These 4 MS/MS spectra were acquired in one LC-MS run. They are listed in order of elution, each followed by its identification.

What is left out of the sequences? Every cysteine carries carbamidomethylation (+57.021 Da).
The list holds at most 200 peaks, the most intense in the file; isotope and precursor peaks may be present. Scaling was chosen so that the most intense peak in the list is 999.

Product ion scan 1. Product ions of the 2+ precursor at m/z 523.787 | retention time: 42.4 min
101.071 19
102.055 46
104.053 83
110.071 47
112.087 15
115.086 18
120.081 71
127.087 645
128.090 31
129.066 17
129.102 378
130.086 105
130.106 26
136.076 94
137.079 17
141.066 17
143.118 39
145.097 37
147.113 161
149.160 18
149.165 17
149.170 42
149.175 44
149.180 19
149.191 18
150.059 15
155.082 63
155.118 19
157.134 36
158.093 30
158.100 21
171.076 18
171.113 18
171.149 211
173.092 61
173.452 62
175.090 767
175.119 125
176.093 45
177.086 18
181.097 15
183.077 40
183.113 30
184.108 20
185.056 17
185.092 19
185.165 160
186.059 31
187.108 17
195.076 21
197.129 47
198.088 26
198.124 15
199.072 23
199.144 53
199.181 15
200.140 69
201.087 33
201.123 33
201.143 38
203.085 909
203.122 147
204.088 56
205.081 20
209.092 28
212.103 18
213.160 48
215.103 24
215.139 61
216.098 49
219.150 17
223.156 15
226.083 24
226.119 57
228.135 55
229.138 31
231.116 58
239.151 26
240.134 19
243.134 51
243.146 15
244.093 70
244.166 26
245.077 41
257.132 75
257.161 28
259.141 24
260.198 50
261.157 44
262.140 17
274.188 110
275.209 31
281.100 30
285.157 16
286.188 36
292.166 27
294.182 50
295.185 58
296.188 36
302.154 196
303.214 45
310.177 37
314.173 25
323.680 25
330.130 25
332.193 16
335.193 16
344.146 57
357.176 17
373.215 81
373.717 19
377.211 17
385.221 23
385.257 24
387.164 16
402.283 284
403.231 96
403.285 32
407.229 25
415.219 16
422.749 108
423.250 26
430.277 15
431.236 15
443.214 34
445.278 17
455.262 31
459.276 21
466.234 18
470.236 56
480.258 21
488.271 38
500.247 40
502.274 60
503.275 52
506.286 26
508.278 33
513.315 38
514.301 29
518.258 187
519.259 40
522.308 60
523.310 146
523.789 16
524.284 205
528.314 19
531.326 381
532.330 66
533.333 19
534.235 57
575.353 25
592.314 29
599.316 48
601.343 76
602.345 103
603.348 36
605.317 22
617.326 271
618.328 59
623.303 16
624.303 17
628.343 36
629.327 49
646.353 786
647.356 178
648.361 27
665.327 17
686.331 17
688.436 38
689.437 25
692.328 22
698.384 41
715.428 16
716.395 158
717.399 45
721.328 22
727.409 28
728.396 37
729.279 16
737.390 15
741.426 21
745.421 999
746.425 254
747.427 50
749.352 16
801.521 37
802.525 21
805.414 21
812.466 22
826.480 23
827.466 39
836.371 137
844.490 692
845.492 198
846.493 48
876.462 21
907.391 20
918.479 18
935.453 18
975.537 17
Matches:
  AMVVDEVRK, 0.99
Explained intensity: 56%
Protein match: Outer membrane autotransporter barrel domain protein (HMPREF0397_0489, D5RBA4)
Peak annotations: 147.11: y1; 303.21: y2; 402.28: y3; 531.33: y4; 646.35: y5; 323.68: y5^2+; 745.42: y6; 373.22: y6^2+; 844.49: y7; 422.75: y7^2+; 975.54: y8; 488.27: y8^2+; 203.09: b2; 302.15: b3; 129.10: y1-H2O; 130.09: y1-NH3; 286.19: y2-NH3; 385.26: y3-NH3; 513.32: y4-H2O; 514.30: y4-NH3; 257.16: y4-H2O^2+; 628.34: y5-H2O; 629.33: y5-NH3; 727.41: y6-H2O; 728.40: y6-NH3; 826.48: y7-H2O; 827.47: y7-NH3; 175.09: a2; 523.79: precursor^2+; 171.15: VV-CO internal; 187.11: VD-CO internal; 199.14: VV internal; 203.12: MV-CO internal; 215.10: VD internal; 231.12: MV internal; 245.08: DE internal; 314.17: VVD internal; 344.15: VDE internal; 385.22: EVR internal; 500.25: DEVR internal; 102.06: E immonium; 104.05: M immonium; 112.09: R-NH3 immonium; 130.11: y1-H2O iso1; 176.09: a2 iso1; 204.09: b2 iso1; 373.72: y6^2+ iso1; 403.29: y3 iso1; 423.25: y7^2+ iso1; 532.33: y4 iso1; 533.33: y4 iso2; 647.36: y5 iso1; 648.36: y5 iso2; 746.43: y6 iso1; 747.43: y6 iso2; 845.49: y7 iso1; 846.49: y7 iso2
Likely co-fragmented peptide: EAEIVAQAGR, 2+, precursor 522.28. Ions: 175.12: y1; 201.09: b2; 330.13: b3; 431.24: y4; 443.21: b4; 502.27: y5; 601.34: y6

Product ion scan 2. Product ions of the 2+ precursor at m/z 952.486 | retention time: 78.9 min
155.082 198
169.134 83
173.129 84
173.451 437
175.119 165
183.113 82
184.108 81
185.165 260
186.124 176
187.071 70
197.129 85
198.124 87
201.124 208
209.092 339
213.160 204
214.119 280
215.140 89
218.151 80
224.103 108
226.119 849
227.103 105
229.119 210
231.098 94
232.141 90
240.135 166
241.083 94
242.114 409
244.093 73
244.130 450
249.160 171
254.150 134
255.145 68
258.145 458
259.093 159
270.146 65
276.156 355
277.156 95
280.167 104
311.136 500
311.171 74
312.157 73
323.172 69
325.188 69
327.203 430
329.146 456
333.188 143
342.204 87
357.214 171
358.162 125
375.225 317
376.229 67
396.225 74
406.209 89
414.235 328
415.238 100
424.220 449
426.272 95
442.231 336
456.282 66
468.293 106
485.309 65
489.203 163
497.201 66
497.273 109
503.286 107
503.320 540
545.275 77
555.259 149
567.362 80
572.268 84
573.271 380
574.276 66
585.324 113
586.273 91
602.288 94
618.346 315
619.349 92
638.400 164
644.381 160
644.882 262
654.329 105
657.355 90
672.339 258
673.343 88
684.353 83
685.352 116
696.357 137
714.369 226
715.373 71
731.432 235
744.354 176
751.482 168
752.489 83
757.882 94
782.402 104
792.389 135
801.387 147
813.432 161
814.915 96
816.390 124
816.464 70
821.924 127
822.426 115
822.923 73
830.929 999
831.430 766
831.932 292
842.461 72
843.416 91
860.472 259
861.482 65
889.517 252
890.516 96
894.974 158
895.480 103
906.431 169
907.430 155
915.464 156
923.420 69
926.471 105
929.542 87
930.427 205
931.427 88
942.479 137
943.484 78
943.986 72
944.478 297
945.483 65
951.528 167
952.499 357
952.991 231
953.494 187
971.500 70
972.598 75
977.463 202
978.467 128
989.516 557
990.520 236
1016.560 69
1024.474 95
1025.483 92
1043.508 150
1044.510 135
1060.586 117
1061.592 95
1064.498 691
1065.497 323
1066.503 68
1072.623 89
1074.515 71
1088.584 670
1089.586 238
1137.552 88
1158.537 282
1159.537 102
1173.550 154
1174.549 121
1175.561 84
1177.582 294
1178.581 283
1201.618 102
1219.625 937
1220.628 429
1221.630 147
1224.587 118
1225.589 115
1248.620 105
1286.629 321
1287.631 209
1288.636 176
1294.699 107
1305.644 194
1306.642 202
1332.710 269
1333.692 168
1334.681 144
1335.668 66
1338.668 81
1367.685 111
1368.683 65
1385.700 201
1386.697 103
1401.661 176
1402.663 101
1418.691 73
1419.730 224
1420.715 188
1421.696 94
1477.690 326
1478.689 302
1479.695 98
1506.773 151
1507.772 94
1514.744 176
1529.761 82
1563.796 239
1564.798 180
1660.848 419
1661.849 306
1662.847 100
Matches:
  DKPGSSIMVEEIDKVEK, 0.99
Explained intensity: 49%
Protein match: ABC transporter, substrate-binding protein, family 5 (HMPREF0397_0075, D5RA40)
Peak annotations: 276.16: y2; 375.23: y3; 503.32: y4; 618.35: y5; 731.43: y6; 860.47: y7; 989.52: y8; 1088.58: y9; 1219.63: y10; 1332.71: y11; 1419.73: y12; 1506.77: y13; 1563.80: y14; 782.40: y14^2+; 1660.85: y15; 830.93: y15^2+; 894.97: y16^2+; 244.13: b2; 572.27: b6; 685.35: b7; 816.39: b8; 915.46: b9; 1173.55: b11; 1286.63: b12; 1401.66: b13; 1529.76: b14; 814.92: b15^2+; 258.15: y2-H2O; 357.21: y3-H2O; 485.31: y4-H2O; 842.46: y7-H2O; 971.50: y8-H2O; 1201.62: y10-H2O; 821.92: y15-H2O^2+; 226.12: b2-H2O; 227.10: b2-NH3; 323.17: b3-H2O; 657.36: a7; 155.08: PG internal; 173.13: SI-CO internal; 183.11: SI-H2O internal; 201.12: SI internal; 224.10: PGS-H2O internal; 229.12: VE internal; 231.10: EE-CO internal; 241.08: EE-H2O internal; 242.11: PGS internal; 259.09: EE internal; 329.15: PGSS internal; 358.16: VEE internal; 442.23: PGSSI internal; 456.28: IDKV internal; 489.20: MVEE internal; 573.27: PGSSIM internal; 376.23: y3 iso1; 574.28: PGSSIM internal iso1; 619.35: y5 iso1; 822.43: y15-H2O^2+ iso1; 822.92: y15-H2O^2+ iso2; 831.43: y15^2+ iso1; 831.93: y15^2+ iso2; 861.48: y7 iso1; 895.48: y16^2+ iso1; 990.52: y8 iso1; 1089.59: y9 iso1; 1174.55: b11 iso1; 1175.56: b11 iso2; 1220.63: y10 iso1; 1221.63: y10 iso2; 1287.63: b12 iso1; 1288.64: b12 iso2; 1402.66: b13 iso1; 1507.77: y13 iso1; 1564.80: y14 iso1; 1661.85: y15 iso1; 1662.85: y15 iso2

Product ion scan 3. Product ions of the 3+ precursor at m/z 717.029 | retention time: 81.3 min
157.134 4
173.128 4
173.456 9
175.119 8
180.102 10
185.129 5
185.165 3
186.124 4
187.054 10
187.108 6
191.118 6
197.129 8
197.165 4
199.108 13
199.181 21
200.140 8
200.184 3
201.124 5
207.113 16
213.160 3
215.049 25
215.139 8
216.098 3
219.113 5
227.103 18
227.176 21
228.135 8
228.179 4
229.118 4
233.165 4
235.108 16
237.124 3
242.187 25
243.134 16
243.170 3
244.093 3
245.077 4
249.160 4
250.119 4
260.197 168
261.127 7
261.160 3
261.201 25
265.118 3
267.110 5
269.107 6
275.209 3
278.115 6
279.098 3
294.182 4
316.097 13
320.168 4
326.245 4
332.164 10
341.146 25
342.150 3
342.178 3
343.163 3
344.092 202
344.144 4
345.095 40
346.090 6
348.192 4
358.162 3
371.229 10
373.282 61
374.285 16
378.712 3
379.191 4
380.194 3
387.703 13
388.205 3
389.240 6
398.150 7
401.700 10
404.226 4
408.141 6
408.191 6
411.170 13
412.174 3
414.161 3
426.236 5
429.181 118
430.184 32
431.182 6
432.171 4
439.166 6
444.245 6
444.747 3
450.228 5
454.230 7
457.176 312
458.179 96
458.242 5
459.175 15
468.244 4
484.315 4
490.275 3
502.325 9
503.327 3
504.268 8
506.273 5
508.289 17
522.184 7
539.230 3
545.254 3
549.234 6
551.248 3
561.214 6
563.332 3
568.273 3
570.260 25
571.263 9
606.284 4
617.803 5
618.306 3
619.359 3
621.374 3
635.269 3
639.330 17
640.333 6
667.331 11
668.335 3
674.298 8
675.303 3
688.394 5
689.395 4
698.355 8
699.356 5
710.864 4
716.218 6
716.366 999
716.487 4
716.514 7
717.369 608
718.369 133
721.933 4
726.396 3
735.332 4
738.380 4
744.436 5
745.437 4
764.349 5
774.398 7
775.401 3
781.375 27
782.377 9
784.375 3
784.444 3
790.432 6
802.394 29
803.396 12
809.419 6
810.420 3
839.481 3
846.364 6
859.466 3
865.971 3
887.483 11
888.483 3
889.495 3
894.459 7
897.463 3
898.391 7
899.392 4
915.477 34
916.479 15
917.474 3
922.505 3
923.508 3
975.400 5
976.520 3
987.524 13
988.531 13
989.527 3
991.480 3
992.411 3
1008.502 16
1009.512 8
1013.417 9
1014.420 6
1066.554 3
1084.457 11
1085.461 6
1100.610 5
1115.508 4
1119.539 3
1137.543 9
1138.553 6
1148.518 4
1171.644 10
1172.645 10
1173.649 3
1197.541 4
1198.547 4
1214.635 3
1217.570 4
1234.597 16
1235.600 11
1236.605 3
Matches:
  KLEHMYIPENINYDEIK, 0.99
Explained intensity: 16%
Protein match: tRNA uridine 5-carboxymethylaminomethyl modification enzyme MnmG 1 (mnmG1, Q8RHA1)
Peak annotations: 260.20: y2; 389.24: y3; 504.27: y4; 667.33: y5; 781.38: y6; 894.46: y7; 1008.50: y8; 1137.54: y9; 1234.60: y10; 617.80: y10^2+; 242.19: b2; 371.23: b3; 508.29: b4; 639.33: b5; 320.17: b5^2+; 802.39: b6; 401.70: b6^2+; 915.48: b7; 458.24: b7^2+; 243.17: y2-NH3; 764.35: y6-NH3; 991.48: y8-NH3; 1119.54: y9-H2O; 1217.57: y10-NH3; 490.28: b4-H2O; 784.38: b6-H2O; 897.46: b7-H2O; 774.40: a6; 887.48: a7; 341.15: PEN internal; 342.18: NIN internal; 358.16: DEI internal; 380.19: LEH internal; 398.15: EHM internal; 408.14: YDE internal; 432.17: HMY internal; 454.23: IPEN internal; 522.18: NYDE internal; 545.25: HMYI internal; 561.21: EHMY internal; 568.27: PENIN internal; 261.20: y2 iso1; 342.15: PEN internal iso1; 618.31: y10^2+ iso1; 640.33: b5 iso1; 668.34: y5 iso1; 775.40: a6 iso1; 782.38: y6 iso1; 803.40: b6 iso1; 888.48: a7 iso1; 916.48: b7 iso1; 917.47: b7 iso2; 1009.51: y8 iso1; 1138.55: y9 iso1; 1235.60: y10 iso1; 1236.61: y10 iso2

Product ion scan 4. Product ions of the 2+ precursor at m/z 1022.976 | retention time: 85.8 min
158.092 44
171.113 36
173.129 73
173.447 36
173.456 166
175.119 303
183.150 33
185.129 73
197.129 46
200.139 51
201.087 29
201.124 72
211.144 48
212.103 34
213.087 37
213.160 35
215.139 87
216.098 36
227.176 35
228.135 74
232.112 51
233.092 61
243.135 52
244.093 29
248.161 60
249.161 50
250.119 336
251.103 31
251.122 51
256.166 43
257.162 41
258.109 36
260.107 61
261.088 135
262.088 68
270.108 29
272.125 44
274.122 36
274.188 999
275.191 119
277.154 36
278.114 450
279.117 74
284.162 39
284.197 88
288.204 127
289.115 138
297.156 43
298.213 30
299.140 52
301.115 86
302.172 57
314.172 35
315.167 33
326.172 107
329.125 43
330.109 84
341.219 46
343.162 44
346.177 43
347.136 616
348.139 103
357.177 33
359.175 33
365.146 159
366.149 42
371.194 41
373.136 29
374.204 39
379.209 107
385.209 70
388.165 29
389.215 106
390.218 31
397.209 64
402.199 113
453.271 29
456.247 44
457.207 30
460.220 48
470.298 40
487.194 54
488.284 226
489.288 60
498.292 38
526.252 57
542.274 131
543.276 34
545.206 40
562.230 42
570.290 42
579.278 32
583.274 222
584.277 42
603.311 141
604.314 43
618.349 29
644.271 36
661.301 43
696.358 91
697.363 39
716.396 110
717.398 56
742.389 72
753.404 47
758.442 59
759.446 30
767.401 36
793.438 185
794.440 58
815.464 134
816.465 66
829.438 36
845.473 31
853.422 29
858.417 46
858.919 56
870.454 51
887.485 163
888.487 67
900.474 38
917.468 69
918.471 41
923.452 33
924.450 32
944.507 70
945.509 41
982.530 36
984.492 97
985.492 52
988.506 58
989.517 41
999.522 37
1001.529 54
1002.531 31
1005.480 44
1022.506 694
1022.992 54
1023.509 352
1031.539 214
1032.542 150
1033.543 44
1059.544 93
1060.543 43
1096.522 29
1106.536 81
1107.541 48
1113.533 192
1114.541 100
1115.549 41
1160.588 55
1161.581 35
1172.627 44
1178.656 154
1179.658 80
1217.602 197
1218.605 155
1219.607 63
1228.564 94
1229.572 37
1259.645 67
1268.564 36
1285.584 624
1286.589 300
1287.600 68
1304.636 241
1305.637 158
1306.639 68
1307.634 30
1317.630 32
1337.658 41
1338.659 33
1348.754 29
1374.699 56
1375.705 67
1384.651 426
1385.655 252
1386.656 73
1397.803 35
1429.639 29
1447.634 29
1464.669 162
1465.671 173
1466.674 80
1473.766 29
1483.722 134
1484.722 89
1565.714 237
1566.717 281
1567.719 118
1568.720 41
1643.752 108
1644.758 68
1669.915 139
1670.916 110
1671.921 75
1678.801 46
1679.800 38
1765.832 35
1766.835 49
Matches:
  SSNLCVVGDENQSIYGFR, 0.99
Explained intensity: 23%
Protein match: DNA 3'-5' helicase (pcrA, D5RAK1)
Peak annotations: 175.12: y1; 379.21: y3; 542.27: y4; 742.39: y6; 870.45: y7; 984.49: y8; 1113.53: y9; 1228.56: y10; 1285.58: y11; 1384.65: y12; 1483.72: y13; 1643.75: y14; 289.12: b3; 402.20: b4; 562.23: b5; 661.30: b6; 158.09: y1-NH3; 853.42: y7-NH3; 1268.56: y11-NH3; 545.21: b5-NH3; 644.27: b6-NH3; 374.20: a4; 256.17: VVG internal; 272.13: VGD internal; 297.16: SNL-H2O internal; 315.17: SNL internal; 359.18: CVV internal; 371.19: VVGD internal; 388.17: NLC internal; 543.28: y4 iso1; 985.49: y8 iso1; 1114.54: y9 iso1; 1115.55: y9 iso2; 1229.57: y10 iso1; 1286.59: y11 iso1; 1287.60: y11 iso2; 1385.66: y12 iso1; 1386.66: y12 iso2; 1484.72: y13 iso1; 1644.76: y14 iso1
Likely co-fragmented peptide: NYSITCSGESEVLDVDVR, 2+, precursor 1021.97. Ions: 274.19: y2; 278.11: b2; 365.15: b3; 389.22: y3; 488.28: y4; 579.28: b5; 603.31: y5; 716.40: y6; 815.46: y7; 944.51: y8; 1031.54: y9; 1160.59: y10; 1217.60: y11; 1304.64: y12; 1464.67: y13; 1565.71: y14; 1678.80: y15; 1765.83: y16

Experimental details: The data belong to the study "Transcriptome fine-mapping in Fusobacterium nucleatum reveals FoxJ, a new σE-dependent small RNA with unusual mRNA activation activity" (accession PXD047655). Taxonomy: Fusobacterium nucleatum subsp. nucleatum ATCC 23726. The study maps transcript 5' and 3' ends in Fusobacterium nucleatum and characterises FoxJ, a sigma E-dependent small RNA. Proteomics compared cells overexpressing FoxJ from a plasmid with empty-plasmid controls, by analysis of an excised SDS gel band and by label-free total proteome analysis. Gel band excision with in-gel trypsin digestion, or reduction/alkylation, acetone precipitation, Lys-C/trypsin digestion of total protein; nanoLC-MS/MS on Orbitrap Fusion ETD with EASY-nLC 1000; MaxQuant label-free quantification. Recorded for this sample: strain: ATCC 23726; material: cells; genome: NZ_CP028109.1. Proteolysis: trypsin. Run on Orbitrap Fusion, fragmented with HCD.